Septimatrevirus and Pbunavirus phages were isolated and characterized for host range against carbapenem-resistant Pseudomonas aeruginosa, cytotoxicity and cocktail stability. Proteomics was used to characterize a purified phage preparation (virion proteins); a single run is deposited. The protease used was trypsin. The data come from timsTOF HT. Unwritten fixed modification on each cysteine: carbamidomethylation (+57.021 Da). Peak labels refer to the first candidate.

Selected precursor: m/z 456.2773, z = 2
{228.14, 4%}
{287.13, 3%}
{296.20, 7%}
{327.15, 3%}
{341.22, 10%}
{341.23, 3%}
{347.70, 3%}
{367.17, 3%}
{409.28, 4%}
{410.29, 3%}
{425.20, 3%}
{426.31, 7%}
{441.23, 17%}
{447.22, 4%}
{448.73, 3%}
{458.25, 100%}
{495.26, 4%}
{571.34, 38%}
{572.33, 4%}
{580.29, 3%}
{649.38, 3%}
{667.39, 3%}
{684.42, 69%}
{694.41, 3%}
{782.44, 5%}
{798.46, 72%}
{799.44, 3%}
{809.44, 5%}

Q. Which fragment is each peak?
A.
458.25,y_3+ +PWR
571.34,y_4+ +L
684.42,y_5+ +L
798.46,y_6+ +N
228.14,b_2+ +IN
341.22,b_3+ +L
441.23,y_3-NH3+
667.39,y_5-NH3+

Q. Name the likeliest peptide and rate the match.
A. INLLPWR
Confidence: 99%
Next best: none close

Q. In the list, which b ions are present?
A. b2 and b3.

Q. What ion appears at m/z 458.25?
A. That's y_3+ at m/z 458.25, in other words the last 3 residues (PWR), charge 1+.

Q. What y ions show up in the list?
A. y3, y4, y5 and y6.

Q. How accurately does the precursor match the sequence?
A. Against the calculated m/z of 456.2767, the error is +1.3 ppm.